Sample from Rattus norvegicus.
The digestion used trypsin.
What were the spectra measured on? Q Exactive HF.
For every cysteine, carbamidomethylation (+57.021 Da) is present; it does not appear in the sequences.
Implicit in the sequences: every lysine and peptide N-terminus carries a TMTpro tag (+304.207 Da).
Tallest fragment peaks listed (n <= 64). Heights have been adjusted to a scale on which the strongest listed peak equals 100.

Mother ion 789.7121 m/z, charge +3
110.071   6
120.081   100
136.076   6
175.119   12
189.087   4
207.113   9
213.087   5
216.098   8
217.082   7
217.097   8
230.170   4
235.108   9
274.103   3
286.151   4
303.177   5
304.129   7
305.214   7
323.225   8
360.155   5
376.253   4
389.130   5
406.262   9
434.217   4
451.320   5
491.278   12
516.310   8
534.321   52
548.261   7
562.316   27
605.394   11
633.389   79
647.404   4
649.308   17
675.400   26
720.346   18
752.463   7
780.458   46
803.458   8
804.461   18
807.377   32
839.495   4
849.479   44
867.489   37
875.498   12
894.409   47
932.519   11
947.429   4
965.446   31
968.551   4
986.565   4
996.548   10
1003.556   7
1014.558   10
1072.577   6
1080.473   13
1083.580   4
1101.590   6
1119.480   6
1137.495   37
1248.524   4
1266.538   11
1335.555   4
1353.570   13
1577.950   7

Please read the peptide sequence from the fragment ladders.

A neutral mass of 2366.114 Da follows from the precursor at m/z 789.7121 with charge 3+.

Here is the y series, read from the C-terminus and starting from water plus a proton (19.018):
y1 175.119: +156.101 = R
y2 303.177: +128.058 = Q
y3 434.217: +131.040 = M
y4 548.261: +114.044 = N
y5 649.308: +101.047 = T
y6 720.346: +71.038 = A
y7 807.377: +87.031 = S
y8 894.409: +87.032 = S
y9 965.446: +71.037 = A
y10 1080.473: +115.027 = D
y11 1137.495: +57.022 = G
y12 1266.538: +129.043 = E
y13 1353.570: +87.032 = S
Remainder from the last y ion to MH+: 1013.55 = unidentified residues

b ions read from the N-terminal end; the starting point is a proton (1.007):
b1 406.262: +405.255 = T with the terminal +304.21
b2 534.321: +128.059 = Q
b3 633.389: +99.068 = V
b4 780.458: +147.069 = F
b5 867.489: +87.031 = S
b6 1014.558: +147.069 = F
b7 1101.590: +87.032 = S

We match the spectrum to TQVFSFSEGDASSATNMQR, calculated mass 2366.113 Da.

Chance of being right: 0.99
Fragment assignments:
- imm F, 120.081
- b3+, 633.389
- b2+, 534.321
- y8+, 894.409
- b4+, 780.458
- b5-H2O+, 849.479
- b5+, 867.489
- y11+, 1137.495
- y7+, 807.377
- y9+, 965.446
- y6+, 720.346
- y5+, 649.308
- y10+, 1080.473
- y13+, 1353.570
- y1+, 175.119
- a3+, 605.394
- y12+, 1266.538
- b6-H2O+, 996.548
- b6+, 1014.558
- b1+, 406.262
- int(FS), 235.108
- int(FS-CO), 207.113
- int(FS-H2O), 217.097
- b2-H2O+, 516.310
- int(TN), 216.098
- y4+, 548.261
- int(SE), 217.082
- tag ion, 305.214
- a4+, 752.463
- y11-H2O+, 1119.480
- b7+, 1101.590
- int(SEGD), 389.130
- y2+, 303.177
- b7-H2O+, 1083.580
- y2-NH3+, 286.151
- a6+, 986.565
- y12-H2O+, 1248.524
- y3+, 434.217
- y9-H2O+, 947.429
- int(SE-CO), 189.087
- y13-H2O+, 1335.555
- a5+, 839.495
- int(SEG), 274.103